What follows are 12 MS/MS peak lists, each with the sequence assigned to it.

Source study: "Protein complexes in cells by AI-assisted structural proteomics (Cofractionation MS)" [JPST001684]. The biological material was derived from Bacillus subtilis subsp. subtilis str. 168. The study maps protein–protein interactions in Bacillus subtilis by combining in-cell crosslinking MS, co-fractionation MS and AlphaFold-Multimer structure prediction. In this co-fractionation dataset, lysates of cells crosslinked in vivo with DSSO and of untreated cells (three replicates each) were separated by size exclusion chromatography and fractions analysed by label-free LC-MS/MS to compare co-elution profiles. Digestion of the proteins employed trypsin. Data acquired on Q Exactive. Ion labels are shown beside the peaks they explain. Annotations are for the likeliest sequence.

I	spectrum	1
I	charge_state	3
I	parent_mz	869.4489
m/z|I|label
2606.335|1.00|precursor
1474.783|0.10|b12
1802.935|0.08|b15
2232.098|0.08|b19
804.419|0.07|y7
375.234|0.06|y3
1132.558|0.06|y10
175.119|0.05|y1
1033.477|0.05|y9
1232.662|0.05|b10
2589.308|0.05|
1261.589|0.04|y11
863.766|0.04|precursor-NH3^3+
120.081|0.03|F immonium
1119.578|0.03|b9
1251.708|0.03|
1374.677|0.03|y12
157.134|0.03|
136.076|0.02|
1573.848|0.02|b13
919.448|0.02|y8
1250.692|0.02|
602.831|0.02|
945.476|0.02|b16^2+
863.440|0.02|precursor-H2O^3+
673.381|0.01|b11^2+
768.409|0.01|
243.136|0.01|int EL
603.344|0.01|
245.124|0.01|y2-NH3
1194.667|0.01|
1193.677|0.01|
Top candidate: RRGELVSC[+71.0371]FLLEVNDSLNDISR [fairly confident, 90%]

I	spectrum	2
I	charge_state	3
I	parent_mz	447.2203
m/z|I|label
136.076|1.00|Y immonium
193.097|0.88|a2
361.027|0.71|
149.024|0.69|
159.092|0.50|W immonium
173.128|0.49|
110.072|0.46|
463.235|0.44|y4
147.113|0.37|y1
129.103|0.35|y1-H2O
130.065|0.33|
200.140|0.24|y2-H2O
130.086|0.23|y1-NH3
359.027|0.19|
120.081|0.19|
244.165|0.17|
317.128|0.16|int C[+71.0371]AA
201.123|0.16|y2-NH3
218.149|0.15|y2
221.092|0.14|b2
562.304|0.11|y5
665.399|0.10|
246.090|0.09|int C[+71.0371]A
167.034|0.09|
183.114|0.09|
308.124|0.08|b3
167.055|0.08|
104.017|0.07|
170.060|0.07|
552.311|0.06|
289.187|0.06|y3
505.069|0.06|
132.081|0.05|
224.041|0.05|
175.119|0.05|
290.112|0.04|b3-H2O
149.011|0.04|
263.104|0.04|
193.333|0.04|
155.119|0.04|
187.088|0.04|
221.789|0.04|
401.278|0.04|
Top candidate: GYSLGNWVC[+71.0371]AAK [fairly confident, 90%]

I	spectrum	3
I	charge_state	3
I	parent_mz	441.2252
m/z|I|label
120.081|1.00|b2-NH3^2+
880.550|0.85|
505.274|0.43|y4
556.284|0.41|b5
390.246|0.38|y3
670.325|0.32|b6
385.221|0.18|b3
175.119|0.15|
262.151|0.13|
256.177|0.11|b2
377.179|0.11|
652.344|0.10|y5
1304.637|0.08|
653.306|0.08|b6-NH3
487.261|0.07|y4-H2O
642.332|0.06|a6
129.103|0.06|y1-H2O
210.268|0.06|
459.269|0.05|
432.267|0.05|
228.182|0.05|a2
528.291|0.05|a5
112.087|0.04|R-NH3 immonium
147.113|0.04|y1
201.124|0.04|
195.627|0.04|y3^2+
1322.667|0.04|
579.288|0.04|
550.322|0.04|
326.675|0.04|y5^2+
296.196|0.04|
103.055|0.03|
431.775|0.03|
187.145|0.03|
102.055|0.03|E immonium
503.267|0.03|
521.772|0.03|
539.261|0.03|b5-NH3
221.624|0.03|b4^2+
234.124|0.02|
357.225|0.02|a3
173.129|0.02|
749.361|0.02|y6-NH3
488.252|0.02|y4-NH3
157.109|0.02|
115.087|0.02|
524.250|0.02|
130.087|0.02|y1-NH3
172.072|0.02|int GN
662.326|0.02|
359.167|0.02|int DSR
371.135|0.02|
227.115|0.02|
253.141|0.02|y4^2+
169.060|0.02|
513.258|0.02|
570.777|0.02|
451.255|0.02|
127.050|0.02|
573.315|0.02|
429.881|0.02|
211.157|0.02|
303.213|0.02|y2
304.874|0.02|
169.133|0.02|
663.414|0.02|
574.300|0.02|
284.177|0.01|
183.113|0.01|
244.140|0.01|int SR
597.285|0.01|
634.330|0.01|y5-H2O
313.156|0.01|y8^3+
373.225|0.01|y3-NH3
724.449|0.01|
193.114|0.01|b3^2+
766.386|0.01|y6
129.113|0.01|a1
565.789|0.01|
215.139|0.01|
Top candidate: RVEGNNFDSRK [confident, 99%]

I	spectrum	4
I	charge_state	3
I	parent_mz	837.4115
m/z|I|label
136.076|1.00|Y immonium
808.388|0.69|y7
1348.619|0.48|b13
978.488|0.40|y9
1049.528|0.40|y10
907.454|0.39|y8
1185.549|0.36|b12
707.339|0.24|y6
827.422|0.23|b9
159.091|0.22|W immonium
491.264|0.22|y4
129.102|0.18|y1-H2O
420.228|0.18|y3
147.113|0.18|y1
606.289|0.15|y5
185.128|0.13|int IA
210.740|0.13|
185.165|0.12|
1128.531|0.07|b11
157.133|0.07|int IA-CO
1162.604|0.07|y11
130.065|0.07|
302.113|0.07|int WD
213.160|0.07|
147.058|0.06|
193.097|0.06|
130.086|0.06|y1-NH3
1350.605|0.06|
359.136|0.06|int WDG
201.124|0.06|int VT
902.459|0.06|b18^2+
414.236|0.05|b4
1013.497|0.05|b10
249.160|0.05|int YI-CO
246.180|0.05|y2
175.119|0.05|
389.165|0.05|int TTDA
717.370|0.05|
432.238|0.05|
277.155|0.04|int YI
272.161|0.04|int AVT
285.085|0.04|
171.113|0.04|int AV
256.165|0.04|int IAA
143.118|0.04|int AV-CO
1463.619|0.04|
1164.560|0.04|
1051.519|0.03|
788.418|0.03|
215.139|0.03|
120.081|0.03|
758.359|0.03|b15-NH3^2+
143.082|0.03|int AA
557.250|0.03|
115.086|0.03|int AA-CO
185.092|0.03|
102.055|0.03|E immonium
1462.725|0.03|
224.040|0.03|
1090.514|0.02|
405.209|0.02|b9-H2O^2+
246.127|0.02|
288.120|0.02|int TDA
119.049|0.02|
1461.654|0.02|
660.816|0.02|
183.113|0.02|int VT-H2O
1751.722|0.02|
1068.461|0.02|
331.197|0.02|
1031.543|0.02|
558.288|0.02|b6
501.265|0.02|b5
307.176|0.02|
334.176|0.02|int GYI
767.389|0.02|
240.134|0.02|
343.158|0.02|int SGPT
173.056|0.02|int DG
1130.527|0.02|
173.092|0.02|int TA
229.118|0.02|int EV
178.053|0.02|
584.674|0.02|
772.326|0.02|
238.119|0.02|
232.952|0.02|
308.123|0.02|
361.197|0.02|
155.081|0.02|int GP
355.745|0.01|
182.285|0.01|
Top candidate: KGEVSGPTAWDGYIAAVTTDAC[+71.0371]VK [fairly confident, 90%]

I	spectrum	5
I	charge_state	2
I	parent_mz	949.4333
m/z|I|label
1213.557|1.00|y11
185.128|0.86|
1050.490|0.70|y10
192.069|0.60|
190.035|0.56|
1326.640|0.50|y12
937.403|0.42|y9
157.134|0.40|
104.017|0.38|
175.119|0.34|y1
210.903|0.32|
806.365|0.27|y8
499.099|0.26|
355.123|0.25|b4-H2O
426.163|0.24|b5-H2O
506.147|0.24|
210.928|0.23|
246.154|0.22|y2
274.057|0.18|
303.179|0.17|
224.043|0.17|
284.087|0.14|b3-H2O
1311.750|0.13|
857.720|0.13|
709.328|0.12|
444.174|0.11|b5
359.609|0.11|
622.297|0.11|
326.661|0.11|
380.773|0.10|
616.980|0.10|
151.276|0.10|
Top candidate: EGDAAQLYIMSTEGGEAR [fairly confident, 90%]

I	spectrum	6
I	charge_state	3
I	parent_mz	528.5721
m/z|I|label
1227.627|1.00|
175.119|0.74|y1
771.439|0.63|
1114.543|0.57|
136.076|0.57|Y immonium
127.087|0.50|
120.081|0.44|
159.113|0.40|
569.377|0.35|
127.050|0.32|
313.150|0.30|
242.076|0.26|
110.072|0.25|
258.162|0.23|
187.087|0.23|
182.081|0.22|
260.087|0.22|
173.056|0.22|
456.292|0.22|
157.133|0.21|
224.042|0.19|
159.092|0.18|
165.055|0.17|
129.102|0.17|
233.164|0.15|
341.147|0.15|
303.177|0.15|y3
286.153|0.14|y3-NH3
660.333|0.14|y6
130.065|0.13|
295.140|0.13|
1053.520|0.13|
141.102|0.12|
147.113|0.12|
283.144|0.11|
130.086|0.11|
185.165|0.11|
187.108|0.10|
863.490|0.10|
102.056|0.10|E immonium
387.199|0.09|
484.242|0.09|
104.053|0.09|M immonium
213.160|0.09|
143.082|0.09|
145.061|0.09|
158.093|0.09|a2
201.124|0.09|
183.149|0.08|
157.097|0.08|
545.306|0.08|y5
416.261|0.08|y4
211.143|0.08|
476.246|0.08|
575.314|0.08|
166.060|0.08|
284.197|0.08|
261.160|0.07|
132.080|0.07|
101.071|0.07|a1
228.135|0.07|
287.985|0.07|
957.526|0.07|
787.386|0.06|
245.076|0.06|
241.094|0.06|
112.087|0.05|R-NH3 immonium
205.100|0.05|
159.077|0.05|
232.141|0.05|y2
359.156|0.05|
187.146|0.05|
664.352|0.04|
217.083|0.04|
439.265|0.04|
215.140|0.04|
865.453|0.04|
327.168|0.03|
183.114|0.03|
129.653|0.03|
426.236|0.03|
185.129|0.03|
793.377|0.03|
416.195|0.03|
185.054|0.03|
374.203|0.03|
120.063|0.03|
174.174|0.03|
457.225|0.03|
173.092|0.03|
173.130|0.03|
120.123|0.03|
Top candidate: QGDEYISMDEIAGR [fairly confident, 90%]

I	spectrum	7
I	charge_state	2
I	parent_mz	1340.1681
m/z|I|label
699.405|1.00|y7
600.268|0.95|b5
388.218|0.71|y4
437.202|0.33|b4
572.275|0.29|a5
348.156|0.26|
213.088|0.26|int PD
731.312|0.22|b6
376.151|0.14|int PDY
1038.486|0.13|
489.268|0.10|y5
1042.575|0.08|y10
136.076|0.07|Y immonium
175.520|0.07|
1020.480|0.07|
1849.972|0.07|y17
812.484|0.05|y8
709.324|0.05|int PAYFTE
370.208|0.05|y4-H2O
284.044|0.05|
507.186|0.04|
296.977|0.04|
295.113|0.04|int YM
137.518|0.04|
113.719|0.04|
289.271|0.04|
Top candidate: [Gln->pyro-Glu]-QLPDYMVPAYFTEVTEIPLTPSGK [fairly confident, 90%]

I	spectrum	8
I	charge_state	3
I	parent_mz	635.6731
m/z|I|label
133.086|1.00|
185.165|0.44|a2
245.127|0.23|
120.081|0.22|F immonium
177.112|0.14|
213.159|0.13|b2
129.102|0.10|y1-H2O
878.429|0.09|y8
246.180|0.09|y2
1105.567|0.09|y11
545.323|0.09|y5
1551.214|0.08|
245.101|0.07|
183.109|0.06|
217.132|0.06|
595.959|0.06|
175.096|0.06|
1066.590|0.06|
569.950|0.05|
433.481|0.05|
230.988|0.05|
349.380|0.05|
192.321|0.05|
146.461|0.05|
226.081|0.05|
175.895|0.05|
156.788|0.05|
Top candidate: VIETPFIAGVAM[Oxidation]DGIEVK [fairly confident, 90%]

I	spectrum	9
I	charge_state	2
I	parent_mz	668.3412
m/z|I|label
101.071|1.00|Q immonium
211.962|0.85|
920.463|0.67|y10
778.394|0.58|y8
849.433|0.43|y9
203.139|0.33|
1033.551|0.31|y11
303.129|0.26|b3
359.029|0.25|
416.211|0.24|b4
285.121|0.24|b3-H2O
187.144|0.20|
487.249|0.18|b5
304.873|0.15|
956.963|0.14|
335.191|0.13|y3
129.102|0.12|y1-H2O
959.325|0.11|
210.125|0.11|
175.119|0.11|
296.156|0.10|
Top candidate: SSQLAAGSGELTSK [fairly confident, 90%]

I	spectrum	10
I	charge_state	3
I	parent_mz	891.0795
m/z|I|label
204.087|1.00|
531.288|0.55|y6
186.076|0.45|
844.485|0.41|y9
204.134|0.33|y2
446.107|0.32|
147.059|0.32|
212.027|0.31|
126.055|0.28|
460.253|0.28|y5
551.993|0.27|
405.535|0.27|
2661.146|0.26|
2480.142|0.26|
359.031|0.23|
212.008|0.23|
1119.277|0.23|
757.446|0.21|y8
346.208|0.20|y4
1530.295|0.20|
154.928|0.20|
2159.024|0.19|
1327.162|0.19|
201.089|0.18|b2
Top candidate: AEGTGDSFLTDAC[+71.0371]LDEMSLLANAAGK [fairly confident, 90%]

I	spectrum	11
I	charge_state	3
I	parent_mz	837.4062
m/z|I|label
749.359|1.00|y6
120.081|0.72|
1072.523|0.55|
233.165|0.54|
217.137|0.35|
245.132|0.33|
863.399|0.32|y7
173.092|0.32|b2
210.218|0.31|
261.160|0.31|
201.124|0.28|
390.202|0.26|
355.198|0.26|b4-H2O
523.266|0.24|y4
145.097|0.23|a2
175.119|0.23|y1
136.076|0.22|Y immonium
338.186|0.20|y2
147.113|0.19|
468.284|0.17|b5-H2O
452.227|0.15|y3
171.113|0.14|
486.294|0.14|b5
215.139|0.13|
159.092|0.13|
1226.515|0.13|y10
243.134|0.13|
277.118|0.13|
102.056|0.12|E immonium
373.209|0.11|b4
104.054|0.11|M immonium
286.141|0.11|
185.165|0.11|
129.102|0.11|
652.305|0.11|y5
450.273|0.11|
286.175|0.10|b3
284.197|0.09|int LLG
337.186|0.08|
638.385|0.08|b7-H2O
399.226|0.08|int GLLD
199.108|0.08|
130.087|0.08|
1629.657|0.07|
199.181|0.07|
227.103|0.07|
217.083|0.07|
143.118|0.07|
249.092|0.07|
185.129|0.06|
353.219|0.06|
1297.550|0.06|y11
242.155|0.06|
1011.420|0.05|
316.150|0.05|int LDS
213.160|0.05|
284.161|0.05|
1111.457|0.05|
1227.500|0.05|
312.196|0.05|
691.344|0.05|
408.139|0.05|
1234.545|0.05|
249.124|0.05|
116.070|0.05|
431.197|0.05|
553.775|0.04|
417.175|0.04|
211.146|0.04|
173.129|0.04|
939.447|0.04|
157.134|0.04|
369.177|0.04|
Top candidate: TAISLLGLLDSEADTM[Oxidation]NPEANYR [confident, 99%]

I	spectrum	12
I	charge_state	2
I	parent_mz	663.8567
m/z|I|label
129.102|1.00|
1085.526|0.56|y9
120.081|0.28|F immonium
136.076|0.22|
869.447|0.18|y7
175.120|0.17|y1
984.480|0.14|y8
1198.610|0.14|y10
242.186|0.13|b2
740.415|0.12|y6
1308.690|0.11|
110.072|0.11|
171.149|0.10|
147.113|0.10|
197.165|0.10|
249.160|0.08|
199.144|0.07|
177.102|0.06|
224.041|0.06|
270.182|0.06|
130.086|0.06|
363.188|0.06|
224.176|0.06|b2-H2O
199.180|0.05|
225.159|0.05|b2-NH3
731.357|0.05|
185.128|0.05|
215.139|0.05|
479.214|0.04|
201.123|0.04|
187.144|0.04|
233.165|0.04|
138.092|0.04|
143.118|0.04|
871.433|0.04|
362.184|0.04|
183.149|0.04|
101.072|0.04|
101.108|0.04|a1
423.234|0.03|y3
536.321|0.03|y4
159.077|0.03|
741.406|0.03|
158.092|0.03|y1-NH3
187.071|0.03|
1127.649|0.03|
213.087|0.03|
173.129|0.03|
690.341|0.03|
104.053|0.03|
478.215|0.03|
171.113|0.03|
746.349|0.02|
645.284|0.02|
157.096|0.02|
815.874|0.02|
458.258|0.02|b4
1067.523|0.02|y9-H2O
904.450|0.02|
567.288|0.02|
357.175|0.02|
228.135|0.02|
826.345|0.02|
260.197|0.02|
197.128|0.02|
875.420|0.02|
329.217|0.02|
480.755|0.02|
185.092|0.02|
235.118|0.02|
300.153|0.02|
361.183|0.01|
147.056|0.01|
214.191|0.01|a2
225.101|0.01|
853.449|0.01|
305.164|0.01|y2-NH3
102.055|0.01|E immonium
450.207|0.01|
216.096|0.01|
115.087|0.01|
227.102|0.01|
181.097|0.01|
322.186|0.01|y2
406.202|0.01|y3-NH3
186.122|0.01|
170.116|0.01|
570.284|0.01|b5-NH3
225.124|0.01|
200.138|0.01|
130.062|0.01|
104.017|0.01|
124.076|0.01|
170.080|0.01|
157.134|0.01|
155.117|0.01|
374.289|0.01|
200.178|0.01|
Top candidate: KLTDEGFITFR [confident, 99%]